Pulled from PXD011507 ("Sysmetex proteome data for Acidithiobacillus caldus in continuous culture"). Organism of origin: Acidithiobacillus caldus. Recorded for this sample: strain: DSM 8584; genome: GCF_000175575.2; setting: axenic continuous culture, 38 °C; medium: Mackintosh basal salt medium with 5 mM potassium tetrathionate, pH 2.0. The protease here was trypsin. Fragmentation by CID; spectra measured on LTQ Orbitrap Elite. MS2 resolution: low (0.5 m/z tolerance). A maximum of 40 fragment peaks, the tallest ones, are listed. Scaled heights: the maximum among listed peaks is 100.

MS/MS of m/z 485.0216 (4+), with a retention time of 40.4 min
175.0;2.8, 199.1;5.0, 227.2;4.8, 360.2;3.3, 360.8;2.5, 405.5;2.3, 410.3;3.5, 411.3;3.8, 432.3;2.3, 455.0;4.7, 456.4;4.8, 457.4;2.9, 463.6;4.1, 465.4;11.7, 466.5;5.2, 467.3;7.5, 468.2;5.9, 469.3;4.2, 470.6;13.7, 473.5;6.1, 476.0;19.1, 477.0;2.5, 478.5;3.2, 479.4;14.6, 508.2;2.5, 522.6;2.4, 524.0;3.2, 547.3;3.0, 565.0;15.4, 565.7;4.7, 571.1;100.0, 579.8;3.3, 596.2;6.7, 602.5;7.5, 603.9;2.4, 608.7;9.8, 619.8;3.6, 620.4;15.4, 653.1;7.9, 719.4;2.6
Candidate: LLAALHDPETRLPPEHK
Certainty: strong
Modifications: none | Calculated mass: 1936.0530 Da | Mass error: +2.2 ppm | Explained intensity: 35% | Bonds covered: 2 of 16 | Measured neutral mass: 1936.057 Da | Stretches of unproven order: A3-K17
Interpreted peaks: {"y15 3+": 571.1, "y16 3+": 608.7, "b2": 227.2}